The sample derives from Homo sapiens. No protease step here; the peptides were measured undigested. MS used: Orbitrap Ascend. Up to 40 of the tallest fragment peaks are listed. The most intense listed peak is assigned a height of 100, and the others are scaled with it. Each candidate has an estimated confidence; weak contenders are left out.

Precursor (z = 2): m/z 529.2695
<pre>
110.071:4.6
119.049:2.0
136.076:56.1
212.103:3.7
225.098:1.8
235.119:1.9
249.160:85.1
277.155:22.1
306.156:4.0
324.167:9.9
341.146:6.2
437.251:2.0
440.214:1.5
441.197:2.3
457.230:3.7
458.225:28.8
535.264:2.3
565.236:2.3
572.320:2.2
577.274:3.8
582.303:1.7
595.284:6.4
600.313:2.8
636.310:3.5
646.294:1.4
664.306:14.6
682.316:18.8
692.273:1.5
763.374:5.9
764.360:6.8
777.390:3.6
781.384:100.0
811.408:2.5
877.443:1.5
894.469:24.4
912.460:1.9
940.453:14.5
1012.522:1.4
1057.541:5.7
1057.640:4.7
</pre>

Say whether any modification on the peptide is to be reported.
No, none to report.

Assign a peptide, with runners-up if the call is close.
YLVSHPNEV
Match probability: 0.99

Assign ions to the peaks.
imm(H): 110.071
imm(Y): 136.076
internal PN: 212.103
internal SH: 225.098
internal HP: 235.119
a2: 249.160
b2: 277.155
internal VSH-H2O: 306.156
internal VSH: 324.167
internal PNE: 341.146
internal LVSH: 437.251
y4-H2O: 440.214
y4-NH3: 441.197
y4: 458.225
a5: 572.320
y5-H2O: 577.274
b5-H2O: 582.303
y5: 595.284
b5: 600.313
y6-H2O: 664.306
y6: 682.316
y7-H2O: 763.374
y7-NH3: 764.360
y7: 781.384
b7: 811.408
y8-NH3: 877.443
y8: 894.469
a8: 912.460
b8: 940.453